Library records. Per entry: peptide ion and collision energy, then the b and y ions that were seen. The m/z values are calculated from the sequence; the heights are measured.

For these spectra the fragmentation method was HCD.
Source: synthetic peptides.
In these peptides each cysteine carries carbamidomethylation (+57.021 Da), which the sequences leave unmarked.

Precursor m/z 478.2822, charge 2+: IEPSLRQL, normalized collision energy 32
132.102/30 = y1
243.134/180 = b2
348.706/10 = b6(2+)
357.219/560 = y6(2+)
416.262/50 = y3
529.346/110 = y4
616.378/380 = y5
696.404/40 = b6
713.430/1000 = y6
824.462/20 = b7
842.473/40 = y7

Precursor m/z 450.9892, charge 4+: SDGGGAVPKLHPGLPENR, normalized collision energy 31
175.119/140 = y1
203.066/350 = b2
258.132/160 = y4(2+)
289.162/240 = y2
314.674/10 = y5(2+)
391.711/480 = y7(2+)
418.204/70 = y3
419.907/80 = y11(3+)
445.168/30 = b6
452.930/10 = y12(3+)
460.241/110 = y8(2+)
495.616/50 = y14(3+)
514.623/80 = y15(3+)
515.257/980 = y4
516.783/40 = y9(2+)
533.630/100 = y16(3+)
571.973/40 = y17(3+)
580.830/80 = y10(2+)
587.304/10 = b13(2+)
629.357/1000 = y11(2+)
678.891/110 = y12(2+)
685.363/330 = y6
714.410/30 = y13(2+)
742.920/60 = y14(2+)
771.431/40 = y15(2+)
782.416/990 = y7
919.474/170 = y8
1032.558/80 = y9

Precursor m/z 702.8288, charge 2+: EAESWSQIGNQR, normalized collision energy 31
175.119/100 = y1
201.087/180 = b2
303.178/70 = y2
330.130/90 = b3
417.162/30 = b4
417.220/80 = y3
474.242/680 = y4
494.752/20 = y8(2+)
587.326/360 = y5
603.241/20 = b5
715.385/300 = y6
802.417/1000 = y7
988.496/400 = y8
1075.528/400 = y9
1204.571/100 = y10

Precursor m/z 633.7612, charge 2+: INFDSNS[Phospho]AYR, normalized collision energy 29
175.119/270 = y1
228.134/1000 = b2
338.182/160 = y2
375.203/50 = b3
409.219/150 = y3
520.198/170 = y8(2+)
690.261/80 = y5
777.293/630 = y6
892.320/720 = y7
1039.388/990 = y8
1153.431/430 = y9

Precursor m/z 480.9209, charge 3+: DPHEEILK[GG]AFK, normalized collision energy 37
147.113/660 = y1
183.113/40 = y3(2+)
213.087/60 = b2
240.098/10 = b4(2+)
294.181/820 = y2
304.619/60 = b5(2+)
350.146/230 = b3
360.724/40 = y5(2+)
365.218/880 = y3
417.266/20 = y6(2+)
479.188/210 = b4
607.356/1000 = y4
608.231/810 = b5
614.838/40 = y9(2+)
720.440/320 = y5
721.315/370 = b6
833.524/10 = y6
834.399/90 = b7
962.567/20 = y7
1091.609/10 = y8